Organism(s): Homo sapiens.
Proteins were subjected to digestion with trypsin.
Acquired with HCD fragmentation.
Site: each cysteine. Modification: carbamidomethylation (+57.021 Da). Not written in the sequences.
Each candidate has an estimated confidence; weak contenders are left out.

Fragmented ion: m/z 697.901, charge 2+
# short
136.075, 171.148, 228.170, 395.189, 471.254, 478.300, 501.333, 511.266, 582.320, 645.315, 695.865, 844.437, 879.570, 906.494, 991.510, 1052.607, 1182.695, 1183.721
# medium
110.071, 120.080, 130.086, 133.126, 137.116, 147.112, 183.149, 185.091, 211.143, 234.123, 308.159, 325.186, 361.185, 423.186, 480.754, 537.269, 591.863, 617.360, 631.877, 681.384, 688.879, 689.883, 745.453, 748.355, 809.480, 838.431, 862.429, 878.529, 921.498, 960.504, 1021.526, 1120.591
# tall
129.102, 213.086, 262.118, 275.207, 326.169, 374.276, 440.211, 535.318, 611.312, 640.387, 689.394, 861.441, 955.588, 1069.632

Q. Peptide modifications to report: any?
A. No reportable modification.

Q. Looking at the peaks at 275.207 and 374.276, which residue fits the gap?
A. A gap of 99.069 fits valine (V), residue mass 99.068.

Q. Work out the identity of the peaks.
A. y1-H2O 129.102 | y1-NH3 130.086 | y1 147.112 | int. PL-CO 183.149 | a2 185.091 | int. PL 211.143 | b2 213.086 | int. VK 228.170 | y2 275.207 | b3-H2O 308.159 | int. PLN 325.186 | b3 326.169 | y3 374.276 | b4-NH3 423.186 | b4 440.211 | int. KQDV 471.254 | y8++ 478.300 | b9++ 511.266 | y9++ 535.318 | b5 537.269 | int. PIKQD 582.320 | y10++ 591.863 | y5 617.360 | y11-NH3++ 631.877 | y11++ 640.387 | precursor-NH3++ 689.394 | y6 745.453 | b8 906.494 | y8 955.588 | b9 1021.526 | y9-NH3 1052.607 | y9 1069.632 | b10 1120.591

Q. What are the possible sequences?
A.
#1 DPLNPIKQDVKK - firm, 99%

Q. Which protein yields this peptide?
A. Inorganic pyrophosphatase (PPA1, Q15181), residues 64 to 75.

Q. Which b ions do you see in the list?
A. b2, b3, b4, b5, b8, b9 and b10.

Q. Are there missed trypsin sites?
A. Total missed: 2 (after K7 and K11).

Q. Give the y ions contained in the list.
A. y1, y2, y3, y5, y6, y8, y9, y10 and y11.